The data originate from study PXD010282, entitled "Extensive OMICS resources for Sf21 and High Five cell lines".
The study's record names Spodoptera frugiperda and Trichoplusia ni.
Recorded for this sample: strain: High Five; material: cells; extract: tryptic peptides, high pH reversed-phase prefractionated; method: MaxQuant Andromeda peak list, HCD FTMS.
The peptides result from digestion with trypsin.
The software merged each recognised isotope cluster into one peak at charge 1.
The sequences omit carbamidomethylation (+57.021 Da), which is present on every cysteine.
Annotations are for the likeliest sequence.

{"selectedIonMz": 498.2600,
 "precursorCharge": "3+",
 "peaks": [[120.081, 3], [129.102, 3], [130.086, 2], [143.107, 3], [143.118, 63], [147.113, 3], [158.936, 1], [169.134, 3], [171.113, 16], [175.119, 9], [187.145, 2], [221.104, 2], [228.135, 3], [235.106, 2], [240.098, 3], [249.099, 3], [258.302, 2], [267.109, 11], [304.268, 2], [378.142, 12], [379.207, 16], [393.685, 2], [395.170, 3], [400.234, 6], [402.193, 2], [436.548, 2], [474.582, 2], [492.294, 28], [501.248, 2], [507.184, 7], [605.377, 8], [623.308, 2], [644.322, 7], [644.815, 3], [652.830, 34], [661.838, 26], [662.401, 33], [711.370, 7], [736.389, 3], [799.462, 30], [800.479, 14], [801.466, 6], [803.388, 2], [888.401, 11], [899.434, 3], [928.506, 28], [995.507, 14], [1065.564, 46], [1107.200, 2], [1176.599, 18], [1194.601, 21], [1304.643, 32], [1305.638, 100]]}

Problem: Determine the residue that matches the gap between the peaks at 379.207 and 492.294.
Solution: The distance between the peaks is 113.087, which fits the residue mass of leucine or isoleucine (L/I), 113.084.

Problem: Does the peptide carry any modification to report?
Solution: No, none to report.

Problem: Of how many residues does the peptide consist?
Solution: 13 residues.

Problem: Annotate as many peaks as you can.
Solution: y1 (175.119), y3 (379.207), y4 (492.294), y5 (605.377), y6 (662.401), y7 (799.462), y7^2+ (400.234), y8 (928.506), y9 (1065.564), y10 (1194.601), y11^2+ (661.838), y12^2+ (711.370), y12^3+ (474.582), b2 (171.113), b8 (888.401), b9^2+ (501.248), y10-H2O (1176.599), y11-H2O (1304.643), y11-NH3 (1305.638), y11-H2O^2+ (652.830), a2 (143.118), VQ internal (228.135), EH-H2O internal (249.099), EH internal (267.109), QEH internal (395.170), immonium F (120.081)

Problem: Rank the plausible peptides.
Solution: AVQEHEHGILGFR
Confidence in the match: near certain